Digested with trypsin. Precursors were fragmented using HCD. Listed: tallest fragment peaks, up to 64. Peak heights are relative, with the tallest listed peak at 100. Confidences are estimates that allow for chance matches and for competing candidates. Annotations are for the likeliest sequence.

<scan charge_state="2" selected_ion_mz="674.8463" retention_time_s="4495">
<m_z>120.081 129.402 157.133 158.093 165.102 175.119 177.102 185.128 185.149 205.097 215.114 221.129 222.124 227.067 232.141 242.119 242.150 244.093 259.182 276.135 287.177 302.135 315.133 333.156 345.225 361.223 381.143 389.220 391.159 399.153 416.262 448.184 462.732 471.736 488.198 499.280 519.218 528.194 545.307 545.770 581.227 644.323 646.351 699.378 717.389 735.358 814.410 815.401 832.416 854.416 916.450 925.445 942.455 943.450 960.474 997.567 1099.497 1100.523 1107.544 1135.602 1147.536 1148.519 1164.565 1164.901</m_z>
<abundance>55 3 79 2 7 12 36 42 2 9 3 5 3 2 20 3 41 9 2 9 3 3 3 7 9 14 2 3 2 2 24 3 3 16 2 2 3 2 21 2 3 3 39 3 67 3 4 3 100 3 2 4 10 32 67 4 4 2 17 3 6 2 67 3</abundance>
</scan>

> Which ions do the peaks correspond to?
120.08 = imm F; 157.13 = a2; 158.09 = y1-NH3; 175.12 = y1; 177.10 = int GF-CO; 185.13 = b2; 205.10 = int GF; 215.11 = y2-NH3; 232.14 = y2; 242.15 = b3; 244.09 = int EN; 302.14 = int ATQ(deam); 345.23 = y3; 361.22 = a4; 389.22 = b4; 391.16 = int FEN; 416.26 = y4; 448.18 = int GFEN; 471.74 = y9-H2O^2; 545.31 = y5; 646.35 = y6; 699.38 = y7-H2O; 717.39 = y7; 814.41 = y8-NH3; 942.46 = y9-H2O; 943.45 = y9-NH3; 960.47 = y9; 1100.52 = b11-NH3; 1107.54 = y10; 1147.54 = y11-NH3; 1164.57 = y11

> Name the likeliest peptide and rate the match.
ALGFENATQ(deam)ALGR (confident)

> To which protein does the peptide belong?
Galectin-3-binding protein (LGALS3BP, Q08380), residues 64 to 76.

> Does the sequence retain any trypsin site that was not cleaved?
None were missed.

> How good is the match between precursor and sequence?
-0.2 ppm, based on a calculated m/z of 674.8464.

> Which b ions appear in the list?
b2, b3 and b4.